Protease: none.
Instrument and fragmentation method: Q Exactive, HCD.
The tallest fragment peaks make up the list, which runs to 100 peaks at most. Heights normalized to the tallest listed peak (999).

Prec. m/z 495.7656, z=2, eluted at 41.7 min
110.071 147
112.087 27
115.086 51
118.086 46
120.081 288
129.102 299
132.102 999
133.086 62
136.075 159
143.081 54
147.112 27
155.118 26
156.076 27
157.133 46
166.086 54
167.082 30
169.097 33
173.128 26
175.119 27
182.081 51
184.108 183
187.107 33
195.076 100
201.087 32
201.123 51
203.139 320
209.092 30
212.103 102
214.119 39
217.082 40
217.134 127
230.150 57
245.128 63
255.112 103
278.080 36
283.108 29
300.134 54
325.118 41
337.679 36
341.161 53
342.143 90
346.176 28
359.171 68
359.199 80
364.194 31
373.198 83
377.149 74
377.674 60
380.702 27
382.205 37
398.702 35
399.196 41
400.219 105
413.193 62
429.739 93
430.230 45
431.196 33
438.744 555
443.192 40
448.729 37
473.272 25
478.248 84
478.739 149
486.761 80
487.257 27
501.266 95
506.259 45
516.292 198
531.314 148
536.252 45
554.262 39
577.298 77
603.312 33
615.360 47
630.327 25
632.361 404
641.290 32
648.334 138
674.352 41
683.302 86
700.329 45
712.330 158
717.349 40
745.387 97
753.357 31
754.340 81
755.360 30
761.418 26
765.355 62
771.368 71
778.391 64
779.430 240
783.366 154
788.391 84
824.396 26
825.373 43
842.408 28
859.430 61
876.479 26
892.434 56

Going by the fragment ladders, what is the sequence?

Converting the precursor at m/z 495.7656 (2+) to neutral mass gives 989.517 Da.

y series from the C-terminal end, starting value H2O + H+ (19.018):
y1 132.102: +113.084 = L/I
y2 203.139: +71.037 = A
y ion 531.314: +328.175 = a gap of unknown composition
y ion 632.361: +101.047 = T
y ion 779.430: +147.069 = F
y ion 876.479: +97.049 = P
Subtracting the last y ion from MH+: 114.04 = N

b ions in order from the N-terminus, measured from a proton (1.007):
b2 212.103: +211.096 = a gap that could be N + P
b3 359.171: +147.068 = F
b ion 717.349: +358.178 = a gap of unknown composition
b ion 788.391: +71.042 = A
b ion 859.430: +71.039 = A
Subtract the last b ion from the whole peptide (MH+, less water): 113.08 = L/I

b 717.349 plus y 531.314 differs from the neutral mass plus two protons by 257.13 = a gap that could be A + W, or E + K, or R + T

Putting the steps together: NPFT[257.13]AAL. This is not a full sequence. Read L as L or I.

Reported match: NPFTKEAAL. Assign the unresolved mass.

257.13: KE, 257.138 by calculation
The peptide's calculated mass is 989.518 Da.

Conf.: 99%
Ions assigned:
y1: 132.102
y2: 203.139
y5: 531.314
y6: 632.361
y7: 779.430
y8: 876.479
y8++: 438.744
b2: 212.103
b3: 359.171
b6: 717.349
b7: 788.391
b8: 859.430
y7-H2O: 761.418
y8-H2O++: 429.739
y8-NH3++: 430.230
b2-NH3: 195.076
b3-H2O: 341.161
b3-NH3: 342.143
b4-NH3: 443.192
b6-NH3: 700.329
b7-NH3: 771.368
b8-NH3: 842.408
a2: 184.108
prec-H2O++: 486.761
prec-NH3++: 487.257
internal-AA-CO: 115.086
internal-AA: 143.081
internal-EA: 201.087
internal-PF-CO: 217.134
internal-TK: 230.150
internal-PF: 245.128
internal-PFT: 346.176
internal-KEAA: 400.219
internal-FTKE: 506.259
internal-PFTKE: 603.312
internal-PFTKEA: 674.352
imm(F): 120.081